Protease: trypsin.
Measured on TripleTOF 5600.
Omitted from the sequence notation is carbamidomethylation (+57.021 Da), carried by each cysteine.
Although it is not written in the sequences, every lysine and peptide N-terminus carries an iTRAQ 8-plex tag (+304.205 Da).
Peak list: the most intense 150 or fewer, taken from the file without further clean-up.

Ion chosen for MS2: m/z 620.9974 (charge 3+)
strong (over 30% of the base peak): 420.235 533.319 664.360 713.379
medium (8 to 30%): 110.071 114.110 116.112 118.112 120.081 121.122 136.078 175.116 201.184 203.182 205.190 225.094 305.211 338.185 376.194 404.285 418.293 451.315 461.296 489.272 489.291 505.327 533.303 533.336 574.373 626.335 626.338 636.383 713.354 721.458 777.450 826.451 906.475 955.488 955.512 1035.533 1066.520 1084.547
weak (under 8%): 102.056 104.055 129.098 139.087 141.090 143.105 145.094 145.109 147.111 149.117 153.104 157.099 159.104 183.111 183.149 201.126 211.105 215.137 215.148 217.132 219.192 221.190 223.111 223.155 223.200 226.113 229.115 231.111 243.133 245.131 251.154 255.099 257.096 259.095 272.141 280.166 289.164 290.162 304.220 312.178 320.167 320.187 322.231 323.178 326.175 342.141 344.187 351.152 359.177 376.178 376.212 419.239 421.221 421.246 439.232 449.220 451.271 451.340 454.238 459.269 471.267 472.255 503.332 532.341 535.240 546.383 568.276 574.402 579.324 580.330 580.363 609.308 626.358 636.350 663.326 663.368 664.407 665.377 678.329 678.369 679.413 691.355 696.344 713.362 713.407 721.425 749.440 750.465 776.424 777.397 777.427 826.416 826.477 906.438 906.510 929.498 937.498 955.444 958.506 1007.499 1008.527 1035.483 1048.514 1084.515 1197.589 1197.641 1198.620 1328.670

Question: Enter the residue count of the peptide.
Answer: A total of 13 residues.

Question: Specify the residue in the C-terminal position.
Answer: Arginine, i.e. R.

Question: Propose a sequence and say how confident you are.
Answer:
1. DIMLEELSHLSNR, probability 99%

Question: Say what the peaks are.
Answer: 175.116 = y1; 289.164 = y2; 376.194 = y3; 489.272 = y4; 626.338 = y5; 713.362 = y6; 826.451 = y7; 955.488 = y8; 1084.547 = y9; 1197.641 = y10; 1328.670 = y11; 420.235 = b1; 533.319 = b2; 664.360 = b3; 777.450 = b4; 906.475 = b5; 1035.533 = b6; 471.267 = y4-H2O; 472.255 = y4-NH3; 609.308 = y5-NH3; 696.344 = y6-NH3; 937.498 = y8-H2O; 1066.520 = y9-H2O; 505.327 = a2; 215.137 = internal LE-CO; 243.133 = internal LE; 245.131 = internal IM; 102.056 = imm. E; 104.055 = imm. M; 110.071 = imm. H; 305.211 = whole tag; 114.110 = reporter; 116.112 = reporter; 118.112 = reporter; 121.122 = reporter

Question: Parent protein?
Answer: Myozenin 2 (MYOZ2, A0ABI7XLX0), residues 67 to 79.

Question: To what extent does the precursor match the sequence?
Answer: -0.8 ppm, based on a calculated m/z of 620.9979.

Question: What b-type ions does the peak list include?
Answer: b1, b2, b3, b4, b5 and b6.

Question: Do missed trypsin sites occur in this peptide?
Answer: None were missed.